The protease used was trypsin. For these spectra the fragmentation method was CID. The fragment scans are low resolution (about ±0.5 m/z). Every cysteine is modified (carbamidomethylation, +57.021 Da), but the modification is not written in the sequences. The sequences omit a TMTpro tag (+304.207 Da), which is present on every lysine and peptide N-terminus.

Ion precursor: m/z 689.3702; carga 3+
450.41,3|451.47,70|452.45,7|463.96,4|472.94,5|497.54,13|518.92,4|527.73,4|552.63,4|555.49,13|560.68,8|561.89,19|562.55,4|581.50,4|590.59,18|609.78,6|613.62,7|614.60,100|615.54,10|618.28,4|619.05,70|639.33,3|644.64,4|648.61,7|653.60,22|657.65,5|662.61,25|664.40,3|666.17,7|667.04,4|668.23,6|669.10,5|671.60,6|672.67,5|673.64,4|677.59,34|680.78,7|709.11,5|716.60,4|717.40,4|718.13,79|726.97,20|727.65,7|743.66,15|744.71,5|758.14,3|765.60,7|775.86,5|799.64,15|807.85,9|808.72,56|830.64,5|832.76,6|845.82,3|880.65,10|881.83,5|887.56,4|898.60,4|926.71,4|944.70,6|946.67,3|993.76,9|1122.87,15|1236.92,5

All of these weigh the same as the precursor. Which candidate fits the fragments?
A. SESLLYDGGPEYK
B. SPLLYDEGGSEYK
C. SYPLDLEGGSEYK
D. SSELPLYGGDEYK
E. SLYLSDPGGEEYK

Option C, SYPLDLEGGSEYK.

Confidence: almost certain
Marked peaks: 451.47 (y(1)), 452.45 (y(1) M+1), 472.94 (y(6)^2+), 497.54 (b(6)^2+), 555.49 (b(2)), 561.89 (b(7)^2+), 590.59 (b(8)^2+), 614.60 (y(2)), 615.54 (y(2) M+1), 619.05 (b(9)^2+), 653.60 (b(10)-H2O^2+), 662.61 (b(10)^2+), 718.13 (b(11)-H2O^2+), 726.97 (b(11)^2+), 743.66 (y(3)), 744.71 (y(3) M+1), 765.60 (b(4)), 799.64 (b(12)-H2O^2+), 808.72 (b(12)^2+), 830.64 (y(4)), 880.65 (b(5)), 881.83 (b(5) M+1), 887.56 (y(5)), 926.71 (y(6)-H2O), 944.70 (y(6)), 993.76 (b(6)), 1122.87 (b(7)), 1236.92 (b(9))